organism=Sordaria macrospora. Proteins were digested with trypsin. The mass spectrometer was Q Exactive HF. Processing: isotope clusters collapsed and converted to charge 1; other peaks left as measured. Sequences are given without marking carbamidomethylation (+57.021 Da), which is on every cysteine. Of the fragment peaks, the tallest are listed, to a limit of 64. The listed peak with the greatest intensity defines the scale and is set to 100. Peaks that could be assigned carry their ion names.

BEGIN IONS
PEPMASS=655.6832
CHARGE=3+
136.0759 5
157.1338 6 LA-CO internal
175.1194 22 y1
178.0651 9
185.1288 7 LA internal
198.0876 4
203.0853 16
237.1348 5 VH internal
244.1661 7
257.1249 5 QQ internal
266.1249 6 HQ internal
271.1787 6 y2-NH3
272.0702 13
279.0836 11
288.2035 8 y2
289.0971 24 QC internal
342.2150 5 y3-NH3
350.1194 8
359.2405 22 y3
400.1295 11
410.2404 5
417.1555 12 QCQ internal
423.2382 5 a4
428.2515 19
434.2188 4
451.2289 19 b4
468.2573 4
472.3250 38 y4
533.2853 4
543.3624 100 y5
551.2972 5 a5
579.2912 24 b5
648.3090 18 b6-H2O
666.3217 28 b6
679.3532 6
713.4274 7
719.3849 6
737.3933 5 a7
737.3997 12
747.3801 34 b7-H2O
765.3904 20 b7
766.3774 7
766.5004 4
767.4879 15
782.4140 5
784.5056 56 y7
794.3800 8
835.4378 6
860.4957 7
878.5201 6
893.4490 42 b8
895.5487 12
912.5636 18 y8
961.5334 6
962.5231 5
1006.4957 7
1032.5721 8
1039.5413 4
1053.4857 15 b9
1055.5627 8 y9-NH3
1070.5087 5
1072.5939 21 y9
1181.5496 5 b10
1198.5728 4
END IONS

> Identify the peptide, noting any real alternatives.
  VDVHQSVQCQQLALALR, 99%